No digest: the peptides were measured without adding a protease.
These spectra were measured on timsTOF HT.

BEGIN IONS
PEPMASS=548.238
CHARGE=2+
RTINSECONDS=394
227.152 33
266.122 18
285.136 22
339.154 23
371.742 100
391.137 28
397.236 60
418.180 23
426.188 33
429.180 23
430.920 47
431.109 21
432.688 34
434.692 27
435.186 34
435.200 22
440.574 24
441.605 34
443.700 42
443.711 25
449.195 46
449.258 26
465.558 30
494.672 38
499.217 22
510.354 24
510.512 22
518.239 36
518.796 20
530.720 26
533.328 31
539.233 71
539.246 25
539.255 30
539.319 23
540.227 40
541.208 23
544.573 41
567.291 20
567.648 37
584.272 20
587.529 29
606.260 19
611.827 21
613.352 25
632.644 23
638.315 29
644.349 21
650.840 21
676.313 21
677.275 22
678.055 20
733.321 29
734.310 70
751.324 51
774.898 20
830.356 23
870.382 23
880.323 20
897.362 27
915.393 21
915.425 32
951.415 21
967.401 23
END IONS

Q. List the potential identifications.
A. QHYHQGYY
Posterior probability: 95%

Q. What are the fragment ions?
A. [(830.356, "y6"), (967.401, "y7"), (266.122, "b2"), (429.180, "b3"), (751.324, "b6"), (677.275, "b5-NH3"), (733.321, "b6-H2O"), (734.310, "b6-NH3"), (897.362, "b7-NH3"), (539.233, "prec-H2O++")]

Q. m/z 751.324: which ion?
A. m/z 751.324, ion b6, the first 6 residues (QHYHQG), charge 1+.

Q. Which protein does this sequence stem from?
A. Heterogeneous nuclear ribonucleoprotein U (Hnrnpu, Q8VEK3), residues 793 to 800.

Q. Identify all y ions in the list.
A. y6 and y7.

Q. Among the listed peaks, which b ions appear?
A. b2, b3 and b6.